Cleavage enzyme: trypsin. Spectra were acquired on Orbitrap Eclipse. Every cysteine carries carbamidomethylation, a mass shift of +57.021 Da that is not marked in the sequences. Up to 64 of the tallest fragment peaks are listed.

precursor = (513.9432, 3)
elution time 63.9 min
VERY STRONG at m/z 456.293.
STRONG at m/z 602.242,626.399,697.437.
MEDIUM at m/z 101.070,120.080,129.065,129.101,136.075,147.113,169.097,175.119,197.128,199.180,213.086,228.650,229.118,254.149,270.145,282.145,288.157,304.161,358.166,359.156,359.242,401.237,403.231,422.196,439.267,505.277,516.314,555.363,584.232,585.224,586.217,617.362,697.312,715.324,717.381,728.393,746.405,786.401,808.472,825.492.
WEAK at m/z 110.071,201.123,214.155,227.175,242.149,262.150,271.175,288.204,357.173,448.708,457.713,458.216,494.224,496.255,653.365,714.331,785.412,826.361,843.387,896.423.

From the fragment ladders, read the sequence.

Precursor at m/z 513.9432 and 3+, hence neutral mass 1538.808 Da.

y ions: C-terminus first, starting mass water plus a proton (19.018):
y1 175.119: +156.101 = R
y2 288.204: +113.085 = L/I
y3 359.242: +71.038 = A
y4 456.293: +97.051 = P
y5 555.363: +99.070 = V
y6 626.399: +71.036 = A
y7 697.437: +71.038 = A
y8 825.492: +128.055 = Q
Subtracting the last y ion from MH+: 714.32 = an unresolved gap

Reading from the N-terminal end, the b series starts at a proton (1.007):
b? 359.156: +358.149 = an unresolved gap
b? 602.242: +243.086 = a gap that may be D + Q, or E + N, or G + W (this step gives no order)
b? 715.324: +113.082 = L/I
b? 843.387: +128.063 = Q

Reading, N- to C-terminus: [358.149][243.086]LQAAVPALR (unresolved stretches are given as masses). L stands for leucine or isoleucine, which have the same mass.

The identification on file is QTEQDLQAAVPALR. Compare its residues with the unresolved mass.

358.149 Da is QTE, whose residues add up to 358.149.
243.086 Da is QD, whose residues add up to 243.086.
Total: 1538.805 Da calculated, 1538.808 Da from the precursor.

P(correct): 99%
Fragment matches:
y4: 456.293
y7: 697.437
y6: 626.399
b5: 602.242
y5: 555.363
y4²⁺: 228.650
y1: 175.119
b5-NH3: 585.224
y4-NH3: 439.267
b6: 715.324
a1: 101.070
b5-H2O: 584.232
y8: 825.492
b6-H2O: 697.312
y3: 359.242
internal PA: 169.097
internal DL: 229.118
internal VP: 197.128
y8-NH3: 808.472
b2-NH3: 213.086
b3: 359.156
b7-NH3: 826.361
b8-H2O: 896.423
b7: 843.387
internal LQ-CO: 214.155
internal DL-CO: 201.123
internal LQ: 242.149
y2-NH3: 271.175
y2: 288.204